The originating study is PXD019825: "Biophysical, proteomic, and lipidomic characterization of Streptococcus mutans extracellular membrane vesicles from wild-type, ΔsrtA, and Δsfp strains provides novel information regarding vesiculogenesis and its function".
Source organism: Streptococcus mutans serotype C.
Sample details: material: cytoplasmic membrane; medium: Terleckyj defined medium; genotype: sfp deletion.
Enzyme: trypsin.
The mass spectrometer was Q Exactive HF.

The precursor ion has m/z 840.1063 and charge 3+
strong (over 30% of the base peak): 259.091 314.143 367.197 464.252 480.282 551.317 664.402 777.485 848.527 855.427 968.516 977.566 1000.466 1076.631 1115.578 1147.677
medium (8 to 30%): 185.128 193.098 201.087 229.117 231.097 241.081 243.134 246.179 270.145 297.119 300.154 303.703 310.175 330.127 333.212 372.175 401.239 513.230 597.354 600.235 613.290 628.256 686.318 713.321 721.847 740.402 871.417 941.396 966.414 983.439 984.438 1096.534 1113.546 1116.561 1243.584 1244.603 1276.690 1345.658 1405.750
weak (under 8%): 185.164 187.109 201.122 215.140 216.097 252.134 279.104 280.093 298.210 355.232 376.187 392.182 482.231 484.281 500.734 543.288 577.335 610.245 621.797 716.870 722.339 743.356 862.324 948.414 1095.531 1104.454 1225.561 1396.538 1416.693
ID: VSTINNNQELEEAVEALLALGYK - 99%
Molecular formula: C110H180N28O39
Monoisotopic mass: 2517.2962 Da
Bond coverage: 16 of 22
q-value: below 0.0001
Protein: Holliday junction branch migration complex subunit RuvA (ruvA, Q8CWW3)
Protein's organism: Streptococcus mutans
Observed mass: 2517.297 Da
Residues whose order the peaks leave open: V1-S2, T3-I4, Y22-K23
Peak identities: y2 (310.175) | y3 (367.197) | y4 (480.282) | y5 (551.317) | y6 (664.402) | y7 (777.485) | y8 (848.527) | y9 (977.566) | y10 (1076.631) | y11 (1147.677) | y13 (1405.750) | b2 (187.109) | b4 (401.239) | b7 (743.356) | b8 (871.417) | b9 (1000.466) | b10 (1113.546) | b3-18 (270.145) | b9-17 (983.439) | b10-18 (1095.531) | b10-17 (1096.534) | b11-17 (1225.561) | internal AL (185.128) | internal EA (201.087) | internal VE-28 (201.122) | internal TI (215.140) | internal VE (229.117) | internal EE-28 (231.097) | internal EE-18 (241.081) | internal EL (243.134) | internal EE (259.091) | internal ALL (298.210) | internal EAV (300.154) | internal EEA (330.127) | internal LALG (355.232) | internal ELE (372.175) | b9-17 isotope (984.438)
Probably co-isolated: NAQPASQEDYATEFLDYIMSVK [z=3] - y2 (246.179) | b3 (314.143) | y3 (333.212) | y4 (464.252) | b5 (482.231) | y5 (577.335) | y6 (740.402) | y7 (855.427) | b9 (941.396) | b10 (1104.454) | y9 (1115.578) | y11 (1345.658)